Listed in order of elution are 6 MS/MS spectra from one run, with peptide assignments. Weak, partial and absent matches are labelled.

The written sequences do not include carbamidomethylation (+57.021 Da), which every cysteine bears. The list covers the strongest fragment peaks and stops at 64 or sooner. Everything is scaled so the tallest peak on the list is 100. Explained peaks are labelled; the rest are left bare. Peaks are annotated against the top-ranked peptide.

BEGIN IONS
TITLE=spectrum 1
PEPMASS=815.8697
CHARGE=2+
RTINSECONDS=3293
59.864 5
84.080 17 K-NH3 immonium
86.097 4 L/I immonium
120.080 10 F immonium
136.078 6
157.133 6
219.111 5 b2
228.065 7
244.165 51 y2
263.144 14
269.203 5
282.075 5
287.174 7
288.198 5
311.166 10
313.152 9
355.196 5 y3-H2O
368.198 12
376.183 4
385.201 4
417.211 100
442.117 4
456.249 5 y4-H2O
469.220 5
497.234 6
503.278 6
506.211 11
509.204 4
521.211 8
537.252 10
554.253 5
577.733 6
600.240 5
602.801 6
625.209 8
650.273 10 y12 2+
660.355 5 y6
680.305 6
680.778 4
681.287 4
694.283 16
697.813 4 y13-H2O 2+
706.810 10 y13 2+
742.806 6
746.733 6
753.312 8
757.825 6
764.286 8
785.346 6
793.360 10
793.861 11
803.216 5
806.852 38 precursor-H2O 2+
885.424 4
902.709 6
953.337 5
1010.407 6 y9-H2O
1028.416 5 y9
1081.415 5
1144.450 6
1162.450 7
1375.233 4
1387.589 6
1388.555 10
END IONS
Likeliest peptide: FAIGVDSDQSVTEPK with a calcium ion in place of two protons (+37.947 Da); the site is not settled
Estimated confidence: 0.40
Observed mass: 1629.725 Da

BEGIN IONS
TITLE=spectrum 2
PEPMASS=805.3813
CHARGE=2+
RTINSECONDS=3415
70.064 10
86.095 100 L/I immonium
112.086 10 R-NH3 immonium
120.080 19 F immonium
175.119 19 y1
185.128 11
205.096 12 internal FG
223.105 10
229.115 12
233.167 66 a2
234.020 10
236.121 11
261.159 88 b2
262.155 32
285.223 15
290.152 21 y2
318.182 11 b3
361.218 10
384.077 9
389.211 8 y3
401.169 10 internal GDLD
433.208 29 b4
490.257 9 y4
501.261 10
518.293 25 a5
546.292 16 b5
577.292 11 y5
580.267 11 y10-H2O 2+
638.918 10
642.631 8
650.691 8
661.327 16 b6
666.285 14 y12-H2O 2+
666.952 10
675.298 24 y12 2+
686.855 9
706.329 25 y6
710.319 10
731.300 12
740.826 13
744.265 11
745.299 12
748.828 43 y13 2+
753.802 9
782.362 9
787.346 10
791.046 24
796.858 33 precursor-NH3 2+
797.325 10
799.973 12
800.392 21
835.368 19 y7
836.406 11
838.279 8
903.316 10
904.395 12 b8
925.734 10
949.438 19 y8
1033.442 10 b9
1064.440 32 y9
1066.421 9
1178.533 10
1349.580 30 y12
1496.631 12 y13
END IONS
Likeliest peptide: IFGDLDNEESTVS(+27.99)R
Estimated confidence: 0.40
Close rivals: IFGDLDNEEST(+27.99)VSR (0.30); IFGDLDNEES(+27.99)TVSR (0.15)
Too few site-determining ions to place the modification firmly.
Observed mass: 1608.748 Da

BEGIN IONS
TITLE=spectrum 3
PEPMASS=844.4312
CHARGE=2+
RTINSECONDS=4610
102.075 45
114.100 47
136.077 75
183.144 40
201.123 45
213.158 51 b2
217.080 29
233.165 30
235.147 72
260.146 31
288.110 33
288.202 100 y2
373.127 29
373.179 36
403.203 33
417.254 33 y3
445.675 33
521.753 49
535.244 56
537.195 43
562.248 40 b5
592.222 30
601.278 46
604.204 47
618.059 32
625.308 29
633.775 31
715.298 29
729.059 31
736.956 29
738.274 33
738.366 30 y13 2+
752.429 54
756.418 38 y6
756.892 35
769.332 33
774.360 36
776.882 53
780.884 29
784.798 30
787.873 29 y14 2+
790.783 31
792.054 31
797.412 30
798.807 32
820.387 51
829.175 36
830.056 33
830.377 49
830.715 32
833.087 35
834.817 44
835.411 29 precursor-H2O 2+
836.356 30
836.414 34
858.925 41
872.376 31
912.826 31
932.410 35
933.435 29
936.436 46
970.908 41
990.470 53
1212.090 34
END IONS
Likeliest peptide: IVPDDALGEPLEEIR with a sodium ion in place of a proton (+21.982 Da); the site is not settled
Estimated confidence: 0.40
Observed mass: 1686.848 Da

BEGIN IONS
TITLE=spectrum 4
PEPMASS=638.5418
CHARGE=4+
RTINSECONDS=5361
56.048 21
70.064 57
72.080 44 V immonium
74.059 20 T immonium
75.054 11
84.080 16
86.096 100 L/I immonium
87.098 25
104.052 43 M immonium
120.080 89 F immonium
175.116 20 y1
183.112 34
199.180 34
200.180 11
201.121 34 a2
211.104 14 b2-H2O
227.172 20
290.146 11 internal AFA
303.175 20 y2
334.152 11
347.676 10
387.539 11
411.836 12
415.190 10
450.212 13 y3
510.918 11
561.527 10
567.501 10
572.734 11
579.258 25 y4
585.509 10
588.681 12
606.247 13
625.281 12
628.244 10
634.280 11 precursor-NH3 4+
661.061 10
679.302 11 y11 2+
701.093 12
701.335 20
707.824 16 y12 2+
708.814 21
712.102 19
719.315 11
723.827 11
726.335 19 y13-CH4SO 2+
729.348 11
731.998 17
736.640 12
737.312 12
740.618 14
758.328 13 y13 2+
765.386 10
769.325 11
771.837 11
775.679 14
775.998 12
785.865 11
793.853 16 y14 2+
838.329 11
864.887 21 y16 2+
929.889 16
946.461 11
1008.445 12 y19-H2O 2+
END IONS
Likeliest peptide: EVMGTSAFAAATGQTVEDALEM(+15.99)QR + a sodium ion in place of a proton (+21.982 Da) (site open)
Estimated confidence: 0.40
Observed mass: 2550.138 Da

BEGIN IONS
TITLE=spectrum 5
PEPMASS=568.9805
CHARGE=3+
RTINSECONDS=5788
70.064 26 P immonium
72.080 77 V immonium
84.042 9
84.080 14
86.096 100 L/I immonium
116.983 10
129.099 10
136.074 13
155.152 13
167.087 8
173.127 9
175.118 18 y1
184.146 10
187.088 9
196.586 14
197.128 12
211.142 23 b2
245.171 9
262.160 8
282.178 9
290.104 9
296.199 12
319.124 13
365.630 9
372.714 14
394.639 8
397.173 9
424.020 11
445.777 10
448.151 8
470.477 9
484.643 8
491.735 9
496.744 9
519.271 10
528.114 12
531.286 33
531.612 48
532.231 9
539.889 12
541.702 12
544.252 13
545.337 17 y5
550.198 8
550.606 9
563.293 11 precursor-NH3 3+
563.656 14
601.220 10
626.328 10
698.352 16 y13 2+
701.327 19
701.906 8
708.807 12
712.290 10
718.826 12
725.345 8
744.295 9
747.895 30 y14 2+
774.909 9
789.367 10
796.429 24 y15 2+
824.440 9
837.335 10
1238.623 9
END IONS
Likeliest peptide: LPVVDETGDLVGLISR plus a sodium ion in place of a proton (+21.982 Da), site not determined
Estimated confidence: 0.35
Observed mass: 1703.920 Da

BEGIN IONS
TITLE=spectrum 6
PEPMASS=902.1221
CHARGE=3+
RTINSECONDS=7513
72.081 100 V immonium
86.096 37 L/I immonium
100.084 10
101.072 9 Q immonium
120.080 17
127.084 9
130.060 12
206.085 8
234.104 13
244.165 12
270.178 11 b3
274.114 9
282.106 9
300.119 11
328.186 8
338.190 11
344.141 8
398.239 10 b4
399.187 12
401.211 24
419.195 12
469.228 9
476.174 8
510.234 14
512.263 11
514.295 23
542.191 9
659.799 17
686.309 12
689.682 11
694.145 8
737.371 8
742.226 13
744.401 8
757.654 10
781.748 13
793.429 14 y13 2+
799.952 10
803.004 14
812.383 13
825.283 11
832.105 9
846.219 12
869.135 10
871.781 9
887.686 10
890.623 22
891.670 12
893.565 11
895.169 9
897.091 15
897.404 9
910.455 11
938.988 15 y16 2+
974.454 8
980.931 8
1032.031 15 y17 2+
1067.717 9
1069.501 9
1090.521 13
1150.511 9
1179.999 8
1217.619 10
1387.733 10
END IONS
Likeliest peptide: IGVQEDWGAYIEDLKAEIT(+27.99)EQLR
Estimated confidence: 0.25
Observed mass: 2703.344 Da

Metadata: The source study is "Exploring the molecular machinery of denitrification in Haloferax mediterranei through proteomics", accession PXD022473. Biological source: Haloferax mediterranei ATCC 33500. The sample: strain: R-4 (ATCC 33500); material: membrane fraction (detergent micelles); genotype: wild type; treatment: anaerobic with 50 mM nitrate (denitrifying); time: 6 days anaerobic incubation; medium: 20% salt water with 0.5% yeast extract; extract: Triton X-100 solubilised membrane proteins; method: reversed-phase peptide LC, positive ESI QTOF, Auto MS/MS. Digestion of the proteins employed trypsin. The fragments were produced by CID.